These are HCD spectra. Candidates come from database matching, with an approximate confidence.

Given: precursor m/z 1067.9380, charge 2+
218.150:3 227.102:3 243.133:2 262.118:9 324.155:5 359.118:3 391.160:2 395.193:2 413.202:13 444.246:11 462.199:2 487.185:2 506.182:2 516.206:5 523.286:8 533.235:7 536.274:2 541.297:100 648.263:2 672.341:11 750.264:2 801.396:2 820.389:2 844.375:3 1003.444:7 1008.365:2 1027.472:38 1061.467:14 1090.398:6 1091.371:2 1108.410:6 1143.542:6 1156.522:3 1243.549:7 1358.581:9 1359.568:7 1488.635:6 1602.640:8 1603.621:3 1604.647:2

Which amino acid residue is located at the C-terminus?
That is lysine (K).

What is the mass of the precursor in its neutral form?
2133.861 Da, obtained as 2 × (m/z − 1.00728).

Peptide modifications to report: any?
None to report.

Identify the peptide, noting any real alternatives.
{"AAFNEDEDSEPEEMPPEAK": "firm"}

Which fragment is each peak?
218.150: y2; 227.102: internal EP; 262.118: internal FN; 324.155: internal PPE; 359.118: internal NED; 391.160: internal FNE; 395.193: internal PPEA; 444.246: y4; 462.199: internal AFNE; 487.185: internal PEEM; 516.206: b5-NH3; 523.286: y5-H2O; 533.235: b5; 541.297: y5; 648.263: b6; 672.341: y6; 1027.472: y9; 1090.398: b10-H2O; 1091.371: b10-NH3; 1108.410: b10; 1156.522: y10; 1243.549: y11; 1358.581: y12; 1602.640: y14